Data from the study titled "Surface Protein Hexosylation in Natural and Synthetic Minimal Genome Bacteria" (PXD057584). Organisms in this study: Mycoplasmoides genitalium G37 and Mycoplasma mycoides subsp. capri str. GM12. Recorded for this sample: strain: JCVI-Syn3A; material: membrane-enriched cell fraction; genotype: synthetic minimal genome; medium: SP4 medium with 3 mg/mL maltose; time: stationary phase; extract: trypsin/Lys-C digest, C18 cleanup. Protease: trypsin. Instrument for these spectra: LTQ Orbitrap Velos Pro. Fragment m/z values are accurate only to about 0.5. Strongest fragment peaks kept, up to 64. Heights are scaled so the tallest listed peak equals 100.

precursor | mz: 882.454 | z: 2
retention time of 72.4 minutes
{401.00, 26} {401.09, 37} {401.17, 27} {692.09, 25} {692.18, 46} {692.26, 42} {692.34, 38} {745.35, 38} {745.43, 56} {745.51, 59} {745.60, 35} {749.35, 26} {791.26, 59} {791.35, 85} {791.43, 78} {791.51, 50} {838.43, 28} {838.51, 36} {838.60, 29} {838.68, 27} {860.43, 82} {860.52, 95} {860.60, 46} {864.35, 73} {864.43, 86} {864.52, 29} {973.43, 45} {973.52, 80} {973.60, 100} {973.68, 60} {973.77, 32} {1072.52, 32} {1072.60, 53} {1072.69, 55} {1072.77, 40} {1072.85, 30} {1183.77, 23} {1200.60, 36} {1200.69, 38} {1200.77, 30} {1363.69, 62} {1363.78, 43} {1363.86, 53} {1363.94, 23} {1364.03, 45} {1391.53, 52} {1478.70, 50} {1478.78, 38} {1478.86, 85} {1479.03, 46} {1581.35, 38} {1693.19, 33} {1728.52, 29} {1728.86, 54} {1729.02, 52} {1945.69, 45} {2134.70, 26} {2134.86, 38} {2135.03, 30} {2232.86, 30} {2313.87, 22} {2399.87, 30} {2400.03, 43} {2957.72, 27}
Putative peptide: (+57.02)-VEDYQVIDEKDLLK
Certainty: toss-up, 60%
Also possible: VE(+57.02)DYQVIDEKDLLK (long shot, 10%); something else (long shot, 30%)
The peaks do not settle the modification site.
Annotated peaks, assuming the first: 745.51 = y6 | 860.52 = y7 | 973.60 = y8 | 1072.69 = y9 | 1200.69 = y10 | 1363.69 = y11 | 1478.86 = y12 | 401.09 = b3 | 692.18 = b5 | 791.35 = b6 | 1391.53 = b11 | 1183.77 = y10-NH3